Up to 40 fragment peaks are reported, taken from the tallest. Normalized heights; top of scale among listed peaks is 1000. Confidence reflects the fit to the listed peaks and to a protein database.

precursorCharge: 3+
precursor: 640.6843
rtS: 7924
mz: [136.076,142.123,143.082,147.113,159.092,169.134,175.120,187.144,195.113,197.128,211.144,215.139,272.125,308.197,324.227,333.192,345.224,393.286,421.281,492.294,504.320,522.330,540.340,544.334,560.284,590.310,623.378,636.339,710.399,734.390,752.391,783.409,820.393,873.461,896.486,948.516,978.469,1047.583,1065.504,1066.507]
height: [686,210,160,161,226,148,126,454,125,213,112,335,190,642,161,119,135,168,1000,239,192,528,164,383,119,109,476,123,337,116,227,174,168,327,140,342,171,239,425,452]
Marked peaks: y1 +R 175.120, y3 +LG 345.224, y4 +F 492.294, y6 +AF 710.399, y7 +Y 873.461, b7 752.391, b9 +PV 948.516, b10 +V 1047.583, b7-18 734.390, imm(Y) 136.076
Potential peptides:
1) VITEHTAPVVYAFFLGR (90%)
Calculated mass: 1919.0305 Da; Precursor mass error: +0.3 ppm; Matched intensity: 26%; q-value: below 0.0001

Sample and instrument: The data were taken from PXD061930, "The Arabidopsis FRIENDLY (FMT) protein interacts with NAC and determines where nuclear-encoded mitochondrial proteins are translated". The sample was prepared from Arabidopsis thaliana. Sample details: material: seedlings; time: 8 days growth, 6 h biotin labelling; medium: liquid medium; extract: streptavidin-purified biotinylated proteins, on-bead trypsin digest. Protease for the digest: trypsin. The measurements were made on Q Exactive Plus.